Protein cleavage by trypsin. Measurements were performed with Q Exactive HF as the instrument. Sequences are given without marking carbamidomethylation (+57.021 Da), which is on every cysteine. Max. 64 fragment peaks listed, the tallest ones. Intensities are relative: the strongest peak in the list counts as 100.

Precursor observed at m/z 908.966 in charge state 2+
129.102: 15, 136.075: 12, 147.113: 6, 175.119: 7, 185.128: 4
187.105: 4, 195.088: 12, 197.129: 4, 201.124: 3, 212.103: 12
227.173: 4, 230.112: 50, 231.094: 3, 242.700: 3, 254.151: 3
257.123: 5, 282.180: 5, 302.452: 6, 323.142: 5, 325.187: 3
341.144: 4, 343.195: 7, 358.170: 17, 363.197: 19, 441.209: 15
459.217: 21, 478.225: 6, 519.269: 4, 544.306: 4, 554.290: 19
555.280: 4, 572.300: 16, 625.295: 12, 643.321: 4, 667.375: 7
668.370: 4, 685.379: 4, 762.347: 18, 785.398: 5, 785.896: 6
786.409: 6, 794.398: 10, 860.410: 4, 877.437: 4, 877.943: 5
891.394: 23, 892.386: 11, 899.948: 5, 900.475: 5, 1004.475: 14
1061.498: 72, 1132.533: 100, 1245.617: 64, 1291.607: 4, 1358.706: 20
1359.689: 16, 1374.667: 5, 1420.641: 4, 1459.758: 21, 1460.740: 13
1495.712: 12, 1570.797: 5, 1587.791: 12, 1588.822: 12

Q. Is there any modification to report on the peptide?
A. No, none.

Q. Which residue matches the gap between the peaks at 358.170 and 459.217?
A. The gap is 101.047, which matches threonine (T), residue mass 101.048.

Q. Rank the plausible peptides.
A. TQQTLIAGIEHFDTSR
Assignment confidence: confident, 99%

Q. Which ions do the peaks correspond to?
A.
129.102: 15 n/a, 136.075: 12 n/a, 147.113: 6 n/a, 175.119: 7 y1, 185.128: 4 internal IA
187.105: 4 n/a, 195.088: 12 n/a, 197.129: 4 n/a, 201.124: 3 n/a, 212.103: 12 b2-H2O
227.173: 4 internal LI, 230.112: 50 b2, 231.094: 3 n/a, 242.700: 3 n/a, 254.151: 3 n/a
257.123: 5 internal QQ, 282.180: 5 n/a, 302.452: 6 n/a, 323.142: 5 n/a, 325.187: 3 internal QTL-H2O
341.144: 4 b3-NH3, 343.195: 7 internal QTL, 358.170: 17 b3, 363.197: 19 y3, 441.209: 15 b4-H2O
459.217: 21 b4, 478.225: 6 y4, 519.269: 4 n/a, 544.306: 4 a5, 554.290: 19 b5-H2O
555.280: 4 b5-NH3, 572.300: 16 b5, 625.295: 12 y5, 643.321: 4 n/a, 667.375: 7 b6-H2O
668.370: 4 b6-NH3, 685.379: 4 b6, 762.347: 18 y6, 785.398: 5 y14-H2O(2+), 785.896: 6 y14-NH3(2+)
786.409: 6 n/a, 794.398: 10 y14(2+), 860.410: 4 n/a, 877.437: 4 n/a, 877.943: 5 n/a
891.394: 23 y7, 892.386: 11 n/a, 899.948: 5 prec-H2O(2+), 900.475: 5 n/a, 1004.475: 14 y8
1061.498: 72 y9, 1132.533: 100 y10, 1245.617: 64 y11, 1291.607: 4 n/a, 1358.706: 20 y12
1359.689: 16 n/a, 1374.667: 5 n/a, 1420.641: 4 n/a, 1459.758: 21 y13, 1460.740: 13 n/a
1495.712: 12 n/a, 1570.797: 5 y14-NH3, 1587.791: 12 y14, 1588.822: 12 n/a